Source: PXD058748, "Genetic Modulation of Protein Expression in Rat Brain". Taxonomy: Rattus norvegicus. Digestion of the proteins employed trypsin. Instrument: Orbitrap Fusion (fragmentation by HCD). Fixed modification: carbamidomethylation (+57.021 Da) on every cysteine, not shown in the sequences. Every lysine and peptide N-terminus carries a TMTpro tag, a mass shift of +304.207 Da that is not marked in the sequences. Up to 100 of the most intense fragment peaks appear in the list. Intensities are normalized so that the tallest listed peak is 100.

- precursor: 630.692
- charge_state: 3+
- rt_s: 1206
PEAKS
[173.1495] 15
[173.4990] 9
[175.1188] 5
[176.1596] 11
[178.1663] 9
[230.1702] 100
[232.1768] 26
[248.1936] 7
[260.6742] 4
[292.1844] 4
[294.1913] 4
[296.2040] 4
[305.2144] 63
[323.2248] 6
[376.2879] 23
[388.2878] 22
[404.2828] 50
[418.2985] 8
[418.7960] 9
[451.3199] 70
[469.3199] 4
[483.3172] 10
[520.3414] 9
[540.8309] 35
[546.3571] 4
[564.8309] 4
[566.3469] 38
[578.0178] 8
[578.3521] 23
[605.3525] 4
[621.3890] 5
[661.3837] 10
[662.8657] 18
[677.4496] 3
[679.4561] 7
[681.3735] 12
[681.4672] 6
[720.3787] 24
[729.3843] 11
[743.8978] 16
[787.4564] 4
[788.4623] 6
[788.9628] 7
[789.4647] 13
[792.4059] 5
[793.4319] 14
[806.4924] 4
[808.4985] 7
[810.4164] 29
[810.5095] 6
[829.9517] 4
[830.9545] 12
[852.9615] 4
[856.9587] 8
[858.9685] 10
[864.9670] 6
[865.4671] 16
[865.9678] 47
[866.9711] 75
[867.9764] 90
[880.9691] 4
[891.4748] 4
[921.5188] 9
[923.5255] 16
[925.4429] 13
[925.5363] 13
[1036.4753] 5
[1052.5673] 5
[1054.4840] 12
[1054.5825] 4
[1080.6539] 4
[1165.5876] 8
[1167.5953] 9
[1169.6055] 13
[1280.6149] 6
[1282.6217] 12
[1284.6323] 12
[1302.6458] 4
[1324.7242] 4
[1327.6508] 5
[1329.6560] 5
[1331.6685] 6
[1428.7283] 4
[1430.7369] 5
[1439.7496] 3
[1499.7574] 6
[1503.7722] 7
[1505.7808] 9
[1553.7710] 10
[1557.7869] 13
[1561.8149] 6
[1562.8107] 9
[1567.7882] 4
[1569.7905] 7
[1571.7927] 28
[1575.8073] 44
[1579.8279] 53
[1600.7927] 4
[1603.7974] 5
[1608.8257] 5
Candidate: VKEDEDDK
Match confidence: firm
Mods: only the fixed ones
Elemental formula: C63[13C]21H139N13[15N]6O28
Calculated monoisotopic mass: 1889.0564 Da
Bond coverage: 7 of 7
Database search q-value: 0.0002
Protein: Endoplasmin (Hsp90b1, Q66HD0)
Protein positions: 701-708
Organism: Rattus norvegicus
Assigned peaks:
305.2144: cleaved tag
376.2879: a1
404.2828: b1
418.7960: b2++
451.3199: y1
483.3172: b3++
540.8309: b4++
566.3469: y2
605.3525: b5++
662.8657: b6++
681.3735: y3
720.3787: b7++
743.8978: y7++
792.4059: y4-H2O
810.4164: y4
925.4429: y5
1036.4753: y6-H2O
1054.4840: y6
1080.6539: b4
1324.7242: b6
1439.7496: b7